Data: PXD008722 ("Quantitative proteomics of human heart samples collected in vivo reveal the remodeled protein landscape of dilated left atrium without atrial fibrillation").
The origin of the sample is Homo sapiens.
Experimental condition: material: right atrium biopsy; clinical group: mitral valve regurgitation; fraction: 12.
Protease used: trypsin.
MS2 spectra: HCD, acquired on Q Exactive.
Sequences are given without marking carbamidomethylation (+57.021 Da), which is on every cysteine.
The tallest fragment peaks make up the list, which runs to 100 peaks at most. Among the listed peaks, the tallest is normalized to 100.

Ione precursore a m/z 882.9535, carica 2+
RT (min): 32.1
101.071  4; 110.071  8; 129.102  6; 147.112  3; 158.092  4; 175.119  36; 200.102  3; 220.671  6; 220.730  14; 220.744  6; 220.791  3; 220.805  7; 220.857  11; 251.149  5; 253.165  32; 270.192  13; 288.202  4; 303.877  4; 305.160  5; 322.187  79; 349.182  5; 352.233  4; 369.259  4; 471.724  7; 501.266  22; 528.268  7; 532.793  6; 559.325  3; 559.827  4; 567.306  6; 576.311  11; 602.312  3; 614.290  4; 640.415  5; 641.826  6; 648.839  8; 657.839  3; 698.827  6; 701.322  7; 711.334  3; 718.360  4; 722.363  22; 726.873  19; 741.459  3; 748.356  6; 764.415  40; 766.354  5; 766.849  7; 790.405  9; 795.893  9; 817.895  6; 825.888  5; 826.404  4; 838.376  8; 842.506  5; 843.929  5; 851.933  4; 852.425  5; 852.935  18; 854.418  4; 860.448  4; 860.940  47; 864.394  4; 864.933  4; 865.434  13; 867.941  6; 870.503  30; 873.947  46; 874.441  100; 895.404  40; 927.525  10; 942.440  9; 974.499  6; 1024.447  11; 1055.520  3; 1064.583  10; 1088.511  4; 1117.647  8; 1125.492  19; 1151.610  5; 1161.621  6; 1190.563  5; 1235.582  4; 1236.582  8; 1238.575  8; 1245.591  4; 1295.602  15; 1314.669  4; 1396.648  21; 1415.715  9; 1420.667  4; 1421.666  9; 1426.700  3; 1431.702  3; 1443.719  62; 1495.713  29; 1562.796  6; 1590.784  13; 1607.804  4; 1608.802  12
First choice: LRVTGLTEGHSYEFR, probability 0.99
Modifications: none; Error: -1.7 ppm; Explained intensity: 64%; Backbone bonds with an ion: 14 of 14; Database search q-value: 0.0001; Source protein: Titin (TTN, Q8WZ42); Measured neutral mass: 1763.892 Da; Stretches of unproven order: none
Peak assignments: y1 175.119, y2 322.187, y4 614.290, y5 701.322, y6 838.376, y7 895.404, y8 1024.447, y9 1125.492, y10 1238.575, y11 1295.602, y12 1396.648, y12^2 698.827, y13 1495.713, y13^2 748.356, y14^2 826.404, b2 270.192, b3 369.259, b6 640.415, b7 741.459, b8 870.503, b9 927.525, b10 1064.583, b10^2 532.793, b11 1151.610, b11^2 576.311, b12 1314.669, b12^2 657.839, b13 1443.719, b13^2 722.363, b14 1590.784, b14^2 795.893, y1-NH3 158.092, y2-NH3 305.160, y14-NH3^2 817.895, b2-NH3 253.165, b3-NH3 352.233, b11-H2O^2 567.306, b12-H2O^2 648.839, b13-NH3 1426.700, a8 842.506, a13 1415.715, a14 1562.796, precursor-H2O^2 873.947, precursor-NH3^2 874.441, H immonium 110.071